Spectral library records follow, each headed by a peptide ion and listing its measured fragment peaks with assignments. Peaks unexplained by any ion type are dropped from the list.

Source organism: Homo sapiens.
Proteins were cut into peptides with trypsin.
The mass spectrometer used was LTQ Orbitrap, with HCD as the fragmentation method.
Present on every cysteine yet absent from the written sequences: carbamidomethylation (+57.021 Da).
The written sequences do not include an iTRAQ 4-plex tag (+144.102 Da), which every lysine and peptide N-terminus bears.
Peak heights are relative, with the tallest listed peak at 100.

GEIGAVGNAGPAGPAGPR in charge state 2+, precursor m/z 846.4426
127.086	9	internal GP-CO
145.108	14	tag ion
155.081	13	internal GP
158.092	8	y1-NH3
174.135	7	a1
175.119	15	y1
202.131	34	b1
303.180	48	a2
312.166	8	y3-NH3
331.175	73	b2
416.263	28	a3
444.259	46	b3
473.285	6	a4
480.257	6	y5-NH3
483.269	6	b4-H2O
497.283	11	y5
501.280	100	b4
544.323	14	a5
554.305	19	y6
572.317	68	b5
643.388	6	a6
671.388	26	b6
722.394	9	y8
728.407	7	b7
779.416	13	y9
842.458	7	b8
Probability correct: 99%

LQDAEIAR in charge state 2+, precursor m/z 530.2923
112.087	4	imm R-NH3
145.108	20	tag ion
157.108	1	y1-H2O
158.092	13	y1-NH3
159.076	3	internal DA-CO
175.119	23	y1
187.071	1	internal DA
201.087	3	internal AE
229.129	3	y2-NH3
230.198	5	a1
246.156	3	y2
258.193	8	b1
298.103	2	internal DAE-H2O
315.129	1	internal QDA
316.113	1	internal DAE
342.212	3	y3-NH3
359.240	31	y3
386.253	7	b2
470.273	2	y4-H2O
484.252	2	b3-NH3
488.283	10	y4
501.279	79	b3
521.297	4	precursor-H2O^2+
521.788	10	precursor-NH3^2+
541.309	2	y5-H2O
559.320	100	y5
572.317	11	b4
656.337	2	y6-H2O
657.324	2	y6-NH3
673.367	4	a5
674.346	36	y6
684.334	2	b5-NH3
701.359	42	b5
784.395	6	y7-H2O
785.382	12	y7-NH3
802.406	44	y7
814.443	8	b6
885.480	4	b7
Probability correct: 90%

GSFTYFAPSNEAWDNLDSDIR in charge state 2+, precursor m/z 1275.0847
120.080	8	imm F
145.108	6	tag ion
158.091	5	y1-NH3
174.135	12	a1
175.119	40	y1
202.129	9	b1
261.166	9	a2
271.175	9	y2-NH3
288.202	66	y2
289.161	14	b2
408.235	46	a3
418.220	18	b3-H2O
436.231	26	b3
490.261	13	y4
509.281	5	a4
519.267	100	b4-H2O
537.279	13	b4
672.345	17	a5
682.332	35	b5-H2O
700.340	17	b5
819.412	11	a6
847.410	10	b6
918.440	7	b7
Probability correct: 99%

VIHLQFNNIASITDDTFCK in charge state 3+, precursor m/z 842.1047
110.071	50	imm H
120.081	98	imm F
145.108	37	tag ion
200.139	10	internal NI-CO
228.134	13	internal NI
242.148	12	internal LQ
244.178	15	b1
262.118	8	internal FN
291.215	100	y1
304.207	9	b4^2+
357.264	26	b2
368.236	50	b5^2+
376.162	9	internal FNN
434.221	8	y2-NH3
441.770	18	b6^2+
451.247	80	y2
466.326	35	a3
494.323	82	b3
498.792	22	b7^2+
499.294	26	b7^2+ M+1
547.299	19	b8-NH3^2+
555.812	39	b8^2+
579.412	10	a4
598.317	38	y3
607.407	31	b4
647.869	9	b10^2+
699.360	23	y4
735.465	35	b5
814.387	17	y5
Probability correct: 99%

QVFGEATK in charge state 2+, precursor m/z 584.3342
120.081	17	imm F
145.109	83	tag ion
245.173	21	a1
273.168	45	b1
291.215	100	y1
344.241	6	a2
372.237	19	b2
374.253	7	y2-H2O
392.262	72	y2
445.290	11	y3-H2O
463.299	85	y3
491.309	15	a3
519.305	19	b3
574.333	9	y4-H2O
575.332	11	precursor-H2O^2+
575.821	52	precursor-NH3^2+
592.343	15	y4
631.354	6	y5-H2O
649.364	79	y5
705.369	21	b5
776.406	6	b6
796.431	55	y6
895.501	26	y7
Probability correct: 99%